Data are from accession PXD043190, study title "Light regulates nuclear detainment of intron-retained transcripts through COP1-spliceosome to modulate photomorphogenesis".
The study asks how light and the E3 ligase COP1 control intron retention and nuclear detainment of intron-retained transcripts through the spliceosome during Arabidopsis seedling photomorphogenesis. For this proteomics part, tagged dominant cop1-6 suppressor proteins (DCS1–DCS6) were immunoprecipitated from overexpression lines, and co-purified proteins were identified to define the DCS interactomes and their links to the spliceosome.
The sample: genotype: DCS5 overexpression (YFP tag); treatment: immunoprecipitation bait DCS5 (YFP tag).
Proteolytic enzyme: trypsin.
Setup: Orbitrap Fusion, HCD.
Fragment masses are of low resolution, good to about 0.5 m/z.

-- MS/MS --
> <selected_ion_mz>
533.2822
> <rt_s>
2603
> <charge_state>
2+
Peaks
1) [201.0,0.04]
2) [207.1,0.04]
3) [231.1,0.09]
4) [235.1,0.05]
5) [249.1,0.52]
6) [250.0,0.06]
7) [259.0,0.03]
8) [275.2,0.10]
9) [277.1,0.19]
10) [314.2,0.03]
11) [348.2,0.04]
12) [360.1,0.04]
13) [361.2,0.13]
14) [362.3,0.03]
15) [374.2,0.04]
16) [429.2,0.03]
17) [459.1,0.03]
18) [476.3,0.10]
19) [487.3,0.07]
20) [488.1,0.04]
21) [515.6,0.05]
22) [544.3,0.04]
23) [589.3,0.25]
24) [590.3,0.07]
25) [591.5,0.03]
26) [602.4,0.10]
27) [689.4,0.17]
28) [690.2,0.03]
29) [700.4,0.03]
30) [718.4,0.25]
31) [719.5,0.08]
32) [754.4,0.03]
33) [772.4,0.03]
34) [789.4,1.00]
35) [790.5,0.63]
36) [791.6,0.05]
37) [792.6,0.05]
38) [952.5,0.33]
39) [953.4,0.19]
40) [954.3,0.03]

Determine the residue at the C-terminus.
It is arginine (R).

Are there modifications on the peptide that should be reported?
No modification to report.

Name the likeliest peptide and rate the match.
IYAELDSVR, 99%

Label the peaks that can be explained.
249.1: a2, 259.0: b2-H2O, 277.1: b2, 348.2: b3, 361.2: y3, 362.3: y3 isotope, 476.3: y4, 589.3: y5, 590.3: b5, 591.5: b5 isotope, 700.4: y6-H2O, 718.4: y6, 719.5: y6 isotope, 772.4: y7-NH3, 789.4: y7, 790.5: y7 isotope, 952.5: y8, 953.4: y8 isotope

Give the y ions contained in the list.
y3, y4, y5, y6, y7 and y8.

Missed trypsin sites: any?
No missed sites.

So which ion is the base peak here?
That's y7 at m/z 789.4, in other words the last 7 residues (AELDSVR), charge 1+.

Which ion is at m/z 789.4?
The ion y7 gives the peak at m/z 789.4; it corresponds to the last 7 residues (AELDSVR), charge 1+.